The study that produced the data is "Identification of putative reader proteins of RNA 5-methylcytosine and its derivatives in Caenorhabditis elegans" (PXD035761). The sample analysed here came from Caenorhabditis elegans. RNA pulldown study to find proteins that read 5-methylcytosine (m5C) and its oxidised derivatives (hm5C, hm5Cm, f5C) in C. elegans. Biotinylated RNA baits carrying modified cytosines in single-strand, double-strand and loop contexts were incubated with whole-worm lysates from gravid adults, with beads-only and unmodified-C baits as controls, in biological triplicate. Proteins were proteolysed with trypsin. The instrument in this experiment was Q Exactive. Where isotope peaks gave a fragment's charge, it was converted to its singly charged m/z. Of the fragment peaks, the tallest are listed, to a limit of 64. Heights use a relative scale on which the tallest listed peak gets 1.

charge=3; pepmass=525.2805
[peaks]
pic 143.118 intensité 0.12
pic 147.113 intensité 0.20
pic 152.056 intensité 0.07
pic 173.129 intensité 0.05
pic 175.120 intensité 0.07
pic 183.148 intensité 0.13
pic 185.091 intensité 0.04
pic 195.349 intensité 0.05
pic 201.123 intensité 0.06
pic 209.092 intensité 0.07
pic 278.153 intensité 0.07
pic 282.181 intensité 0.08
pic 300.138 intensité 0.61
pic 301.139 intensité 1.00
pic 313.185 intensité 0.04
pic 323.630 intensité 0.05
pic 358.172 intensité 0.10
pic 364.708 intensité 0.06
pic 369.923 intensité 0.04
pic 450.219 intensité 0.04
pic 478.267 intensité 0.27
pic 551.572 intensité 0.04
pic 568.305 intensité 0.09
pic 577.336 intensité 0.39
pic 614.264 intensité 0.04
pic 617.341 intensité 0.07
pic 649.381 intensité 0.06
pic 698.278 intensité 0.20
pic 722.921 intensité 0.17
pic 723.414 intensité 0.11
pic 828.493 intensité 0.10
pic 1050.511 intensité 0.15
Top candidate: NKDPLNDTVVTVMK (confidence 90%)
Modified residues: none; Elemental formula: C67H116N18O23S; Theoretical neutral mass: 1572.8181 Da; Precursor mass error: +1.0 ppm; Explained intensity: 24%; Cleavages seen: 6 of 13; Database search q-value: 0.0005; Protein match: Myosin-2 (myo-2, P12845); Protein positions: 603-616; Neutral mass: 1572.820 Da
What each peak is: 147.113 -> y1; 278.153 -> y2; 478.267 -> y4; 577.336 -> y5; 358.172 -> b3; 568.305 -> b5